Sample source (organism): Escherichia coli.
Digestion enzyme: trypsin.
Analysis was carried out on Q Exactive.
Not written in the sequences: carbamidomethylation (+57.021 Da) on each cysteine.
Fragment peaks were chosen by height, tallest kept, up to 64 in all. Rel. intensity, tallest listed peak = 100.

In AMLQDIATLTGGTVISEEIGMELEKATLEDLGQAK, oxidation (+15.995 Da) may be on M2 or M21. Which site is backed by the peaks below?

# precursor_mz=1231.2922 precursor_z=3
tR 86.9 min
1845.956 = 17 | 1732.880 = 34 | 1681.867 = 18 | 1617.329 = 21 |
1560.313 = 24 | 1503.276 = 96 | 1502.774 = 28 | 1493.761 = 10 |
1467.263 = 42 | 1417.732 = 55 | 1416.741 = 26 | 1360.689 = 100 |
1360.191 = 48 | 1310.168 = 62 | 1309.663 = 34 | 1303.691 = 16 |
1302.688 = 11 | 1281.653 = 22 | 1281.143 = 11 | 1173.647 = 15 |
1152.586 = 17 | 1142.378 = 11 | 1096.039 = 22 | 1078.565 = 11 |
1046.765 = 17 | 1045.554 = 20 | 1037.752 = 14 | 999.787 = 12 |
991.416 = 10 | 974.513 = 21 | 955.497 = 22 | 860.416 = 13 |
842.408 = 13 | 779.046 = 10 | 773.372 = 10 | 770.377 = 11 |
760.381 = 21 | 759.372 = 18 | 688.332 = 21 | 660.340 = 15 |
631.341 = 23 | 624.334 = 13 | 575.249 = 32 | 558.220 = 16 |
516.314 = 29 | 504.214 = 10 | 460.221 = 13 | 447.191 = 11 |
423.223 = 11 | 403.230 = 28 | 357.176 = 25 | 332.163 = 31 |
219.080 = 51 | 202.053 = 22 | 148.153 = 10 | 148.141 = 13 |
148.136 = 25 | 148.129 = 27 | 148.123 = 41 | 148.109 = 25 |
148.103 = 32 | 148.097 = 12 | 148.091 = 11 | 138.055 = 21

On the basis of b2 at 219.080, y26++ at 1360.191 and y28++ at 1467.263, the site that fits is M2, not M21. The site turns out to be M2: AM[Oxidation]LQDIATLTGGTVISEEIGMELEKATLEDLGQAK.

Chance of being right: 0.99
What each peak is:
| m/z | ion |
|---|---|
| 219.080 | b2 |
| 332.163 | b3 |
| 357.176 | int. LQD |
| 403.230 | y4 |
| 460.221 | b4 |
| 504.214 | int. M[Oxidation]LQD |
| 516.314 | y5 |
| 558.220 | b5-NH3 |
| 575.249 | b5 |
| 624.334 | b6-CH4SO |
| 631.341 | y6 |
| 660.340 | a6 |
| 688.332 | b6 |
| 759.372 | b7 |
| 760.381 | y7 |
| 842.408 | b8-H2O |
| 860.416 | b8 |
| 955.497 | b9-H2O |
| 974.513 | y9 |
| 1045.554 | y10 |
| 1096.039 | y20++ |
| 1152.586 | y21++ |
| 1173.647 | y11 |
| 1281.143 | y24++ |
| 1281.653 | y24++ 13C |
| 1302.688 | y12 |
| 1303.691 | y12 13C |
| 1309.663 | y25++ |
| 1310.168 | y25++ 13C |
| 1360.191 | y26++ |
| 1360.689 | y26++ 13C |
| 1416.741 | y27++ |
| 1467.263 | y28++ |
| 1493.761 | y29-H2O++ |
| 1502.774 | y29++ |
| 1503.276 | y29++ 13C |
| 1732.880 | y16 |
| 1845.956 | y17 |